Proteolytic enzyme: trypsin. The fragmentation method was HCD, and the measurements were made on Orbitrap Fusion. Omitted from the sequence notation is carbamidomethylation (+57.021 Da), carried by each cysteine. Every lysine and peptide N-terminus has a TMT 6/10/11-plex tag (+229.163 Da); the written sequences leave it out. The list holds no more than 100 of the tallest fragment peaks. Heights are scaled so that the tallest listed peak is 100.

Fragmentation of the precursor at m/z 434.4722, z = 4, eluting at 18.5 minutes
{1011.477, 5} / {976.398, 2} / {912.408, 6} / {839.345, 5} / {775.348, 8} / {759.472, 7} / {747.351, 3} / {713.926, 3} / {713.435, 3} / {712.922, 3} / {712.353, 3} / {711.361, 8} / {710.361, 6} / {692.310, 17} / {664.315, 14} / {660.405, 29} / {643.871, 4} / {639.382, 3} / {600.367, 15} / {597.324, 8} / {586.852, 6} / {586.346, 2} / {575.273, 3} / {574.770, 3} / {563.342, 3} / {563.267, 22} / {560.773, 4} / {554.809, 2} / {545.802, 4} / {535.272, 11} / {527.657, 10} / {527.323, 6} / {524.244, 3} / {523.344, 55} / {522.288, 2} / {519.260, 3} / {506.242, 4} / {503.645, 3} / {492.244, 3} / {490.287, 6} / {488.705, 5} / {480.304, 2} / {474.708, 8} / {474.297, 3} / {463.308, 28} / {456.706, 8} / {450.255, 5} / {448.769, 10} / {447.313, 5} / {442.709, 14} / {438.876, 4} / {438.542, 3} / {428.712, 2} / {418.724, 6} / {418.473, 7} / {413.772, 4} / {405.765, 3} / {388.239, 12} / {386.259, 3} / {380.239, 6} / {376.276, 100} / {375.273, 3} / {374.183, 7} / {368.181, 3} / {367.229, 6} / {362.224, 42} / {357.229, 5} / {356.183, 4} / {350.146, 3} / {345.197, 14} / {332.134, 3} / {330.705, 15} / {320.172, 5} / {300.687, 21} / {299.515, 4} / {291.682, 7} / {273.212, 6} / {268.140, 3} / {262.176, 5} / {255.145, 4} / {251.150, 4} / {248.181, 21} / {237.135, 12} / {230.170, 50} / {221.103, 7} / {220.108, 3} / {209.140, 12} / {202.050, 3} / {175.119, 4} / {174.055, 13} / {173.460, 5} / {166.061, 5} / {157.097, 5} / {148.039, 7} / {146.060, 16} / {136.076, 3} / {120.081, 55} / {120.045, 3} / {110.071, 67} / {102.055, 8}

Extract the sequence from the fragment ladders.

The precursor has m/z 434.4722 and charge 4+, which gives a neutral mass of 1733.860 Da.

The y series is read from the C-terminus and starts from water plus a proton (19.018):
y1 376.276: +357.258 = K(+229.16)
y2 523.344: +147.068 = F
y3 660.405: +137.061 = H
y4 759.472: +99.067 = V
Going from the last y ion to the whole peptide (MH+): 975.39 = residues left unassigned

b-ion ladder, read starting at the N-terminus, from a single proton (1.007):
b1 345.197: +344.190 = D with the terminal +229.16
b 563.267: +218.070 = a gap consistent with A + M(+15.99), or M + S
b 692.310: +129.043 = E
b 839.345: +147.035 = M(+15.99)
b 976.398: +137.053 = H

What the steps support is D[218.070 Da]EM[Oxidation]HVHFK; they leave the rest open.

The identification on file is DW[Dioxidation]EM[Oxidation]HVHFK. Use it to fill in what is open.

W[Dioxidation] accounts for the 218.070 gap (calc. 218.069).
Total: 1733.860 Da calculated, 1733.860 Da from the precursor.

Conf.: 90%
Assigned peaks: y1 = 376.276; y2 = 523.344; y2^2 = 262.176; y3 = 660.405; y3^2 = 330.705; y4 = 759.472; y4^2 = 380.239; y5^2 = 448.769; y5^3 = 299.515; y6^2 = 522.288; b1 = 345.197; b2 = 563.267; b3 = 692.310; b4 = 839.345; b5 = 976.398; b5^2 = 488.705; y6-CH4SO^2 = 490.287; b4-CH4SO = 775.348; b5-CH4SO = 912.408; b6-CH4SO = 1011.477; a2 = 535.272; a3 = 664.315; parent-CH4SO^4 = 418.473; internal-HV-CO = 209.140; internal-HV = 237.135; immonium E = 102.055; immonium H = 110.071; immonium F = 120.081; cleaved tag = 230.170; parent-CH4SO^4 13C = 418.724